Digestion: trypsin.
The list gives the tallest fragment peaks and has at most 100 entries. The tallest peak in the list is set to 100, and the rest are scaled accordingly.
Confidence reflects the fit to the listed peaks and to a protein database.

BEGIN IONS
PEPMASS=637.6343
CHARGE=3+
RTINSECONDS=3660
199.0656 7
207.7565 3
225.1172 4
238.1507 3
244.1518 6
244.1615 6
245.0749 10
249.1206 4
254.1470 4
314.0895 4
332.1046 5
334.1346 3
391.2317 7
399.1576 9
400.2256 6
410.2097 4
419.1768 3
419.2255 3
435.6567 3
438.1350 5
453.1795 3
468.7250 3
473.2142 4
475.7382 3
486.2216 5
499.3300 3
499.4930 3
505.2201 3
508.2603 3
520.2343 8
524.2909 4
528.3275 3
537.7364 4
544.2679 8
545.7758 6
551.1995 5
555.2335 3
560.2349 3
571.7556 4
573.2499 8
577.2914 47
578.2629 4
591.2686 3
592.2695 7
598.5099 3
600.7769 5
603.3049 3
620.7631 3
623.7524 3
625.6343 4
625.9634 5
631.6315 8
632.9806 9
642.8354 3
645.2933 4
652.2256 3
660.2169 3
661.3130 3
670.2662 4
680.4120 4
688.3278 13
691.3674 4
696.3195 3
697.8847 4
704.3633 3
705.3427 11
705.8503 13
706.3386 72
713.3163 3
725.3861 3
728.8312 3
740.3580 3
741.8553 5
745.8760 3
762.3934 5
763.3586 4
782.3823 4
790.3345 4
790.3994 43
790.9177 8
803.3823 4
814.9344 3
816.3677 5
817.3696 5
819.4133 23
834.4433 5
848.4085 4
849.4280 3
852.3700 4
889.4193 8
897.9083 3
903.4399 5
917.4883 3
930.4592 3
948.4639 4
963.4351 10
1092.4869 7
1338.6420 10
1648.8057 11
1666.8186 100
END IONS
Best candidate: DESGLAKDFEIEGEFPK, 99%
Mods: none
Chemical formula: C85H127N19O31
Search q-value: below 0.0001
Order not shown by the fragments: D1-E2, G4-L5, K7-D8, P16-K17
Annotation:
  244.1615 y2
  245.0749 b2
  332.1046 b3
  334.1346 GEF internal
  391.2317 y3
  410.2097 y7^2+
  473.2142 b9-H2O^2+
  520.2343 KDFE internal
  537.7364 b10-H2O^2+
  555.2335 b6-H2O
  573.2499 b6
  577.2914 y5
  631.6315 prec-H2O^3+
  661.3130 y11-NH3^2+
  688.3278 y6-H2O
  696.3195 b13^2+
  705.3427 y12^2+
  705.8503 y12^2+ 13C
  706.3386 y6
  790.3994 y14^2+
  816.3677 b8
  819.4133 y7
  889.4193 y16-H2O^2+
  930.4592 y8-H2O
  948.4639 y8
  963.4351 b9
  1092.4869 b10
  1338.6420 y11
  1648.8057 y15-H2O
  1666.8186 y15